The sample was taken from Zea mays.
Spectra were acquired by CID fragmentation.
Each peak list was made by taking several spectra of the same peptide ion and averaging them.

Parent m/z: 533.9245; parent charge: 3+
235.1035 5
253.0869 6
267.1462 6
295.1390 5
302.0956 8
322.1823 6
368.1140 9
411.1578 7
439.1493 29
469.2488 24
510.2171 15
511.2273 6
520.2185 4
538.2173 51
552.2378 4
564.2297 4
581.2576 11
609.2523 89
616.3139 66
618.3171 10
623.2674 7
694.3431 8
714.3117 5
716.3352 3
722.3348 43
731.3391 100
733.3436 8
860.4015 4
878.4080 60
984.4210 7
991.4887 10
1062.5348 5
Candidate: HDDAVALFDFFFR (confidence 99%)
Modified residues: none | Molecular formula: C77H102N18O20 | Monoisotopic mass: 1598.7518 Da | Cleavages seen: 10 of 12
Fragment assignments:
253.0869 b2
267.1462 internal-FF-CO
295.1390 internal-FF
302.0956 internal-DDA
322.1823 y2
368.1140 b3
411.1578 a4
439.1493 b4
469.2488 y3
510.2171 a5
511.2273 a5+i
538.2173 b5
581.2576 a6
609.2523 b6
616.3139 y4
694.3431 a7
714.3117 y5-NH3
722.3348 b7
731.3391 y5
860.4015 y6-H2O
878.4080 y6
984.4210 b9
991.4887 y7